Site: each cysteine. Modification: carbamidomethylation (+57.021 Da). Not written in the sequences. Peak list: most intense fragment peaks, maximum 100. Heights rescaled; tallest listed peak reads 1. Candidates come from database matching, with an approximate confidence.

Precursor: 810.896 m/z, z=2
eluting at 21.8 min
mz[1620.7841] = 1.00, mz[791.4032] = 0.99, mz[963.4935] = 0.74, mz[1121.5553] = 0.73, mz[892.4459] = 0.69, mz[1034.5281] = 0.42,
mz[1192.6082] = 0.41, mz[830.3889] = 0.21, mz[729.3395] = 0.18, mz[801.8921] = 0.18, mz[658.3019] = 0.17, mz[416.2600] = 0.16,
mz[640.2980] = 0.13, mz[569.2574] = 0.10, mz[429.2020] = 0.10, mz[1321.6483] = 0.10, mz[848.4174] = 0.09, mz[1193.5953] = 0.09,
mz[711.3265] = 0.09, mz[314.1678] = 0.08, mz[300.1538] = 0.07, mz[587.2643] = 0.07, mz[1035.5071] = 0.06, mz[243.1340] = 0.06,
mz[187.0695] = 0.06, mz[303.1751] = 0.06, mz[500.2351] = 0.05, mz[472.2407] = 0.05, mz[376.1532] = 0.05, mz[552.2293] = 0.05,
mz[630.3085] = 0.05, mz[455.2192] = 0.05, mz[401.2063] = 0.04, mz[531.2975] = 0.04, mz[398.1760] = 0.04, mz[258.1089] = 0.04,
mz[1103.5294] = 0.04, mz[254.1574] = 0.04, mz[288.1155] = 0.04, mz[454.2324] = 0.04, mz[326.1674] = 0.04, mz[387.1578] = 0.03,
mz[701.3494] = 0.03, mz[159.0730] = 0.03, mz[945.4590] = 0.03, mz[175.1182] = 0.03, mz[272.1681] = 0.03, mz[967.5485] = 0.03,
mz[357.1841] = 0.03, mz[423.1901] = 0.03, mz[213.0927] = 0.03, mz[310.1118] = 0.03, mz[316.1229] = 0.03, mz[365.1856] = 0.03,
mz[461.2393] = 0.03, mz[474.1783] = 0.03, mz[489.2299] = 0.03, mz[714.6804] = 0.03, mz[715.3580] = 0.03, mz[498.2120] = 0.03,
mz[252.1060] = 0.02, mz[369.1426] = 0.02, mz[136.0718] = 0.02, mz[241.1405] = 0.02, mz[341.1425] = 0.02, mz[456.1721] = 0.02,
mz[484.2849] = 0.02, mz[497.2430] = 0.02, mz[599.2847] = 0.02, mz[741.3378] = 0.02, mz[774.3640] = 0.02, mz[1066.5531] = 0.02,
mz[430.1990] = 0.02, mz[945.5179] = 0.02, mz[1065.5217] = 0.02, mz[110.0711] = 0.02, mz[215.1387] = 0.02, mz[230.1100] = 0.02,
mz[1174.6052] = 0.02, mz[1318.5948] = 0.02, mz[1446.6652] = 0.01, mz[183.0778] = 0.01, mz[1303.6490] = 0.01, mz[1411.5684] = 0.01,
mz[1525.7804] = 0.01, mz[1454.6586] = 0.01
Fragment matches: y1 (175.1182), y2 (303.1751), y3 (416.2600), y4 (531.2975), y6 (791.4032), y7 (892.4459), y8 (963.4935), y9 (1034.5281), y10 (1121.5553), y11 (1192.6082), y12 (1321.6483), b2 (187.0695), b3 (300.1538), b4 (429.2020), b5 (500.2351), b6 (587.2643), b7 (658.3019), b8 (729.3395), b9 (830.3889), b13 (1318.5948), b14 (1446.6652), y6-NH3 (774.3640), y10-H2O (1103.5294), y11-H2O (1174.6052), y12-H2O (1303.6490), b6-H2O (569.2574), b7-H2O (640.2980), b8-H2O (711.3265), a5 (472.2407), a7 (630.3085), a8 (701.3494), p-H2O^2+ (801.8921), p (1620.7841), EL-CO internal (215.1387), EL internal (243.1340), EAS internal (288.1155), LEA internal (314.1678), PYDL internal (489.2299)
Top hit: GELEASAATPYDLQR
Confidence: very high, 99%
PTMs: none
Monoisotopic mass: 1619.7791 Da
Bonds covered: 12 of 14
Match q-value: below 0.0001
Order not fixed by the main ion series: G1-E2, P10-Y11

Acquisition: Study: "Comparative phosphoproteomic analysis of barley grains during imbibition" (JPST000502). Sample conditions: organism: Hordeum vulgare; strain: Golden Promise; material: embryo; extract: phosphopeptide enrichment (HAMMOC, titania). For digestion, trypsin was used. Instrument for these spectra: TripleTOF 5600.